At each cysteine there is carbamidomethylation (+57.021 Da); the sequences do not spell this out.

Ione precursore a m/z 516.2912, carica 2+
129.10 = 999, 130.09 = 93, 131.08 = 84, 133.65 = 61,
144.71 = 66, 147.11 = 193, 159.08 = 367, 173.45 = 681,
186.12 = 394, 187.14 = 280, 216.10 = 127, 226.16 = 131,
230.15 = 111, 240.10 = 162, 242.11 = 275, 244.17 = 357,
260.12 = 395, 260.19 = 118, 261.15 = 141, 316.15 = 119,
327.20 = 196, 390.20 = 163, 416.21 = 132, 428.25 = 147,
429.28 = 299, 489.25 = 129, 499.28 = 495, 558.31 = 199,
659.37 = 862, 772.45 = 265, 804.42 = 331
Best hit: TGTITEGKPK [confident]
Elemental formula: C44H78N12O16 | Theoretical neutral mass: 1030.5659 Da | Taxon: Fusobacterium nucleatum | Observed mass: 1030.568 Da | Stretches of unproven order: T1-G2, G7-K8
Assigned peaks:
147.11 y1
244.17 y2
429.28 y4
558.31 y5
659.37 y6
772.45 y7
159.08 b2
260.12 b3
129.10 y1-H2O
130.09 y1-NH3
226.16 y2-H2O
428.25 y8-H2O(2+)
242.11 b3-H2O
131.08 a2
186.12 internal GK

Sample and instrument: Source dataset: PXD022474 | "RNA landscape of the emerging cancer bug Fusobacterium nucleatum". The sample was taken from Fusobacterium nucleatum subsp. nucleatum ATCC 23726. Experimental condition: strain: ATCC 23726. The protease here was trypsin. Acquisition details: instrument Orbitrap Fusion, fragmentation HCD.